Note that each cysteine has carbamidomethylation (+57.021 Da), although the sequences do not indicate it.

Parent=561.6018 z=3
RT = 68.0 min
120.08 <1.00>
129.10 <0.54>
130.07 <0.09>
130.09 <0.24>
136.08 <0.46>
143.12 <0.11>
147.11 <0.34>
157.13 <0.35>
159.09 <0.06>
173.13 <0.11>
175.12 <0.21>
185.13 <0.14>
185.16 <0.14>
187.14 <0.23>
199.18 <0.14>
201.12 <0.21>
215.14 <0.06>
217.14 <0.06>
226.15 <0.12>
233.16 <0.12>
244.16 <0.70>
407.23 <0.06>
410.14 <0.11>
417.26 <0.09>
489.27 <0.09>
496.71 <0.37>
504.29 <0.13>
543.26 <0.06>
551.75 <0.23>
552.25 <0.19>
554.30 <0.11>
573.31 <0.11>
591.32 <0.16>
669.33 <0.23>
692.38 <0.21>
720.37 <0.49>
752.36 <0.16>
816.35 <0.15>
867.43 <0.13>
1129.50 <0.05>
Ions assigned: imm. F = 120.08, y1-H2O = 129.10, y1-NH3 = 130.09, imm. Y = 136.08, y1 = 147.11, y2-H2O = 226.15, y2 = 244.16, y3 = 407.23, int. FM(+15.99)D = 410.14, b3 = 417.26, b4 = 504.29, y4 = 554.30, b5-H2O = 573.31, b5 = 591.32, y5 = 669.33, a6 = 692.38, b6 = 720.37, y6-CH4SO = 752.36, y6 = 816.35, b7 = 867.43, b9 = 1129.50
Best hit: RLFSSEFM(+15.99)DFYPK (almost certain)
Modified residues: oxidation on M8
Chemical formula: C79H111N17O22S
Calculated monoisotopic mass: 1681.7810 Da
Precursor error: +1.5 ppm
Matched intensity: 65%
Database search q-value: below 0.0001
Protein match: TOG domain-containing protein (100114314, A0A7M7G908)
Residues: 65-77
Neutral mass: 1681.784 Da
Stretches of unproven order: R1-F3

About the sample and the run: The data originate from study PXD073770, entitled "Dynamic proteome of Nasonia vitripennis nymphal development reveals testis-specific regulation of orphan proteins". Organism: Nasonia vitripennis. Proteins were proteolysed with trypsin. Instrument of acquisition: Q Exactive HF.